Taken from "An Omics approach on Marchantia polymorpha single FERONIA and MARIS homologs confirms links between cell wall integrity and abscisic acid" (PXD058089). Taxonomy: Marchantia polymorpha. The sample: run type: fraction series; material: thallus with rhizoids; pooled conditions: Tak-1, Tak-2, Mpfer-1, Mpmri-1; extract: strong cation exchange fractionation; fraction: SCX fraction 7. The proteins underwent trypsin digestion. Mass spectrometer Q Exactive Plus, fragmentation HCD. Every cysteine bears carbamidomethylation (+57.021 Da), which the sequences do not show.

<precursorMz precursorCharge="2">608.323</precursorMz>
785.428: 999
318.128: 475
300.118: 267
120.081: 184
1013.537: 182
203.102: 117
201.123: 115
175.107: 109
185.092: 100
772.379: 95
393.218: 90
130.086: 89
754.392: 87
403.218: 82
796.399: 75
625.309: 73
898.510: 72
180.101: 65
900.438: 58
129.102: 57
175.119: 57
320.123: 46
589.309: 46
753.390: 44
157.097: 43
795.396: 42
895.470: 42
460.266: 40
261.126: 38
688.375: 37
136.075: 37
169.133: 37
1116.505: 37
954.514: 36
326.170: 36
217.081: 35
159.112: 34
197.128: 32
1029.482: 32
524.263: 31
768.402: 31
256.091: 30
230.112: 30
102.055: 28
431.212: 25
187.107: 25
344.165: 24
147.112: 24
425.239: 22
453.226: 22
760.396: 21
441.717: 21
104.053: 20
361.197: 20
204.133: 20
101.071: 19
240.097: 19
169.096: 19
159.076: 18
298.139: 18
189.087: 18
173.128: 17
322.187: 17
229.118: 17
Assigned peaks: 102.06 [immonium E], 169.13 [internal-PV-CO], 175.11 [a2], 175.12 [y1], 185.09 [b2-H2O], 189.09 [internal-TD-CO], 197.13 [internal-PV], 201.12 [internal-DI-CO], 203.10 [b2], 217.08 [internal-TD], 229.12 [internal-DI], 300.12 [b3-H2O], 318.13 [b3], 326.17 [internal-DIP], 361.20 [y2], 393.22 [y6(2+)], 403.22 [a4], 425.24 [internal-DIPV], 431.21 [b4], 460.27 [y3], 589.31 [y4], 688.38 [y5], 768.40 [y6-NH3], 785.43 [y6], 898.51 [y7], 1013.54 [y8]
Rank 1: TTDIPVEVWR (confidence 0.99)
Elemental formula: C55H86N14O17; Matched intensity: 66%; Bond coverage: 8 of 9; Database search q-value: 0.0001; Measured neutral mass: 1214.631 Da; Order not fixed by the main ion series: none
Probable co-eluting peptide: VSEQFTAMFR, charge 2, m/z 608.30; its peaks: 187.11 [b2], 322.19 [y2], 453.23 [y3], 524.26 [y4], 625.31 [y5], 772.38 [y6], 900.44 [y7], 1029.48 [y8], 1116.51 [y9]